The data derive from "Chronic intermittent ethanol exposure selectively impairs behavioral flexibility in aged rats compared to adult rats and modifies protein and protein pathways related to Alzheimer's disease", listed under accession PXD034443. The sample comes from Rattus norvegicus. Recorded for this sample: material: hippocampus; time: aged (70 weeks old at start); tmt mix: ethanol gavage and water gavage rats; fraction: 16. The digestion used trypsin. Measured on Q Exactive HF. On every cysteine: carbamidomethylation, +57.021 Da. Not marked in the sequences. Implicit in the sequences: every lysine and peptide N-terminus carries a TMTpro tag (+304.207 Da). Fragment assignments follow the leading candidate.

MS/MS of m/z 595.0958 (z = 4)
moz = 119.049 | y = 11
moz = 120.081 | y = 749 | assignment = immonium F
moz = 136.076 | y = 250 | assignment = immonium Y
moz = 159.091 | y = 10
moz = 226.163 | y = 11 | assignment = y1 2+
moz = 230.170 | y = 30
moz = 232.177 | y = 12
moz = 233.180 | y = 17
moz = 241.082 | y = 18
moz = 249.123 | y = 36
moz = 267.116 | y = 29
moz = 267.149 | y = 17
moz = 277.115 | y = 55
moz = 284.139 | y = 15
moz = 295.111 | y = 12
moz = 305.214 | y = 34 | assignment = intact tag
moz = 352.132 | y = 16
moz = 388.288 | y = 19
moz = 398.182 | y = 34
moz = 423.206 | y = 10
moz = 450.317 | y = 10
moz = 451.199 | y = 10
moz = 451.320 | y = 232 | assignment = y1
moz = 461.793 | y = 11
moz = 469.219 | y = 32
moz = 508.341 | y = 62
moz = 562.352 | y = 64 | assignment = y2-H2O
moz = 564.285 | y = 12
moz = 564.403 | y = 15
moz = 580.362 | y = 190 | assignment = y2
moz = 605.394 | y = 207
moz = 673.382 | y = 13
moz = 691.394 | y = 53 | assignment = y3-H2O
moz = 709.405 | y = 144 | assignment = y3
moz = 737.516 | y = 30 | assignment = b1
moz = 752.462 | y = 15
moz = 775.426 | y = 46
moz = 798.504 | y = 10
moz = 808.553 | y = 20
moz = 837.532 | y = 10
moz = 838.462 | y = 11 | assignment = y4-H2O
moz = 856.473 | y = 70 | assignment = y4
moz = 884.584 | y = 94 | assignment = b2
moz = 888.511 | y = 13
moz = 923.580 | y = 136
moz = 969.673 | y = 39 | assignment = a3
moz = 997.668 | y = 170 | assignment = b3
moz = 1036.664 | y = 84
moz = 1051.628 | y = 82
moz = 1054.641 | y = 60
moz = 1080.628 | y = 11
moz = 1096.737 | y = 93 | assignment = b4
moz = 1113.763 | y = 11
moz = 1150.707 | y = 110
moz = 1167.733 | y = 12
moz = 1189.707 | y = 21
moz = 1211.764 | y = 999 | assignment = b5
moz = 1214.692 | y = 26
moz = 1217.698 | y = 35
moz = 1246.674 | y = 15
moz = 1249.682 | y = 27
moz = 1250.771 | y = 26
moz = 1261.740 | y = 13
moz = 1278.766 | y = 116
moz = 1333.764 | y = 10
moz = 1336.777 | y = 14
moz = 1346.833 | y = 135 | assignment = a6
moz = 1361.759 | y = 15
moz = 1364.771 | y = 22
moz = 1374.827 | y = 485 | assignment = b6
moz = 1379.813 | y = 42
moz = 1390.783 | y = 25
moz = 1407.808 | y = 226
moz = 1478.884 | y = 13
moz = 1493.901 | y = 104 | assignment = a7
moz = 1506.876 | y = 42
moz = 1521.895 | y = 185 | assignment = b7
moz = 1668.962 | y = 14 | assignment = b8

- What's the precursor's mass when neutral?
  A neutral mass of 2376.354 Da follows from (m/z − 1.00728) × 4.

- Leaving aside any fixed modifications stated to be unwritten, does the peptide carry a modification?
  No modification to report.

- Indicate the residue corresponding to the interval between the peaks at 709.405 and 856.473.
  Gap: 147.068 | Match: phenylalanine (F) | Residue mass: 147.068

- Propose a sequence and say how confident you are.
  1. KFIVDYFFEEK (98%)